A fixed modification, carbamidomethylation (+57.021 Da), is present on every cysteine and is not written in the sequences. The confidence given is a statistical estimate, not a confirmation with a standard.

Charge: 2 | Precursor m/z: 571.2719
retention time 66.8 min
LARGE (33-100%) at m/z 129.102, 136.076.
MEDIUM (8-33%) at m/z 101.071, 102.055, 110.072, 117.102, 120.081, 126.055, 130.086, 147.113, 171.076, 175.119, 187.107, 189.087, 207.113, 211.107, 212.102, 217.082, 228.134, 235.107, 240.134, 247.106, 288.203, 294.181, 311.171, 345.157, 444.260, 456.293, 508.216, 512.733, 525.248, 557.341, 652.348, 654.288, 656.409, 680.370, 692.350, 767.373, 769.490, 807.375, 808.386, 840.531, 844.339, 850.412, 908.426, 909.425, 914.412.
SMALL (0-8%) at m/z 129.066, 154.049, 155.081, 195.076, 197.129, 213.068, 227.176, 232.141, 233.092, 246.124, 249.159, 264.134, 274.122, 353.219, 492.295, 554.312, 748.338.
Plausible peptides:
- VQM(+15.99)LECAFK (0.99)
Modified residues: oxidation on M3; Elemental formula: C49H80N12O15S2; Monoisotopic mass: 1140.5308 Da; Mass error: -1.3 ppm; Intensity explained: 31%; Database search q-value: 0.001; Protein: ATP-binding cassette sub-family G member 5 (Abcg5, Q99PE8); Protein positions: 323-331; Protein's organism: Mus musculus; Neutral mass: 1140.529 Da; Residues whose order the peaks leave open: V1-Q2, C6-A7
Interpreted peaks:
101.071 → Imm-Q
102.055 → Imm-E
120.081 → Imm-F
129.102 → y1-18
130.086 → y1-17
147.113 → y1
211.107 → b2-17
228.134 → b2
294.181 → y2
311.171 → b3-64
512.733 → y8-18^2+
525.248 → y4
654.288 → y5
767.373 → y6
850.412 → y7-64
914.412 → y7
Looks chimeric with: ATQALVLAPTR, charge 2, m/z 570.84; its peaks: y1 175.119, y4 444.260, y5 557.341, y6 656.409, y7 769.490, y8 840.531

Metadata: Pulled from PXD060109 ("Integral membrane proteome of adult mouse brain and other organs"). The origin of the sample is Mus musculus. Peptides were produced with trypsin as the protease.